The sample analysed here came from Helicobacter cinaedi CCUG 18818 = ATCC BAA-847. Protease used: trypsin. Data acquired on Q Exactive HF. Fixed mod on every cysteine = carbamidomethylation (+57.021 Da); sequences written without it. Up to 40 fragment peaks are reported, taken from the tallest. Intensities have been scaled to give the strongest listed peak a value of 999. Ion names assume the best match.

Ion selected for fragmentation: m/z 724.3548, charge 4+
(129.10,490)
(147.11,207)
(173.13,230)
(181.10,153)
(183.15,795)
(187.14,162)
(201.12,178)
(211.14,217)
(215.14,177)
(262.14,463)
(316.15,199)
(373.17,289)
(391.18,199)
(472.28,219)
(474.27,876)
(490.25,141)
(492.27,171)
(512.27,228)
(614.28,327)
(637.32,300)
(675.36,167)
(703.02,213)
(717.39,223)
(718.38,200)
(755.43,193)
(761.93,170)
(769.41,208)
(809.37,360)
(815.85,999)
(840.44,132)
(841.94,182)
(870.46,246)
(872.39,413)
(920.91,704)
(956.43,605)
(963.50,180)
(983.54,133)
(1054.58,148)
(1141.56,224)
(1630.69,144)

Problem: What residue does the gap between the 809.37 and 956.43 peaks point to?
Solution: The gap equals 147.06 and corresponds to phenylalanine (F), which has a residue mass of 147.07.

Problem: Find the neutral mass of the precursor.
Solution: Take the m/z, subtract 1.00728, multiply what remains by 4, and you get 2893.390 Da.

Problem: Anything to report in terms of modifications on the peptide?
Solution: Modifications to report: none.

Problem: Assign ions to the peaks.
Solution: y1+ +K (147.11) | y2+ +D (262.14) | y3+ +E (391.18) | y4+ +V (490.25) | y5+ +F (637.32) | y7+ +GD (809.37) | y8+ +F (956.43) | y10+ +GK (1141.56) | y15+ (1630.69) | y15++ (815.85) | y16++ +I (872.39) | y17++ +P (920.91) | y17+++ (614.28) | b2+ +IT (215.14) | b4+ +KE (472.28) | b7+ +PVS (755.43) | b9+ +LD (983.54) | b9++ (492.27) | b10+ +A (1054.58) | y1-H2O+ (129.10) | y3-H2O+ (373.17) | a2+ (187.14) | internal-SL-CO (173.13) | internal-PI-CO (183.15) | internal-SL (201.12) | internal-PI (211.14) | internal-SLD (316.15) | internal-PVSLD (512.27)

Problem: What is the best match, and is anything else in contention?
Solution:
1. ITKEPVSLDAPIGSDDDGKFGDFVEDK [confident]

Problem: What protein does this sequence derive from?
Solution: RNA polymerase sigma factor SigA (rpoD, A0AAI8MLS5), residues 509 to 535.